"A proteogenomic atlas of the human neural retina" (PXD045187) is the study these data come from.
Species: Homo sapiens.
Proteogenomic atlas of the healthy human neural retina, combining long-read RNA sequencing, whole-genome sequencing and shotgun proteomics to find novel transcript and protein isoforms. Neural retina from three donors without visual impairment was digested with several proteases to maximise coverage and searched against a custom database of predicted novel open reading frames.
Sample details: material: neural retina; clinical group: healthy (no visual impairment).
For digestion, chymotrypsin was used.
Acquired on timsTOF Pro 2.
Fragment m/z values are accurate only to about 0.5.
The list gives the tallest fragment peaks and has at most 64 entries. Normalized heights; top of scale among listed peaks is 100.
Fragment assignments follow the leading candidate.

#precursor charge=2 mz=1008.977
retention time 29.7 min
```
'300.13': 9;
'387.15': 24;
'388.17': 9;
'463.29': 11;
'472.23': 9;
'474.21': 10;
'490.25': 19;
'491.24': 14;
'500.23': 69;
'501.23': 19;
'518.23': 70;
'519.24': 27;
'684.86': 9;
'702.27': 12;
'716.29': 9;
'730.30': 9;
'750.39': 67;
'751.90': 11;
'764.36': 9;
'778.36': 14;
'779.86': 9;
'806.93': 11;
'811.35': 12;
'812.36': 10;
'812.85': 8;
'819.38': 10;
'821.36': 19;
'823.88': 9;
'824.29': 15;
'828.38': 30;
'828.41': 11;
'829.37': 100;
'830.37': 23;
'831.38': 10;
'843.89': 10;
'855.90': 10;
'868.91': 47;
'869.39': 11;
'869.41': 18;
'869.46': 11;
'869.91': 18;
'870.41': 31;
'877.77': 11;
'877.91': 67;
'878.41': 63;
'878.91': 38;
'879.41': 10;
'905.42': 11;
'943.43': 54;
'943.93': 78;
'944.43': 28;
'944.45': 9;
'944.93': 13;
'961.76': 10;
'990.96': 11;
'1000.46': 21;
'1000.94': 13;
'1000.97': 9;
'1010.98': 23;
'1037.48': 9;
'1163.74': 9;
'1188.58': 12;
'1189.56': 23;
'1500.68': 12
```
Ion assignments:
  300.13 b3-H2O
  387.15 b4-H2O
  388.17 b4-H2O iso1
  463.29 y4
  490.25 a5
  500.23 b5-H2O
  501.23 b5-H2O iso1
  518.23 b5
  519.24 b5 iso1
  702.27 a7
  730.30 b7
  750.39 y13++
  806.93 y14++
  811.35 b8-H2O
  828.38 b15++
  829.37 b8
  830.37 b8 iso1
  877.91 b16++
  943.43 b17++
  1037.48 b10-NH3
  1188.58 y10
Call: SDDSIPDVPQKQDETVML - 0.99
Mods: none; Monoisotopic mass: 2015.9358 Da; Share of listed intensity explained: 47%; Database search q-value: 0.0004; Source protein: Reticulon-4 (RTN4, Q9NQC3); Protein positions: 749-766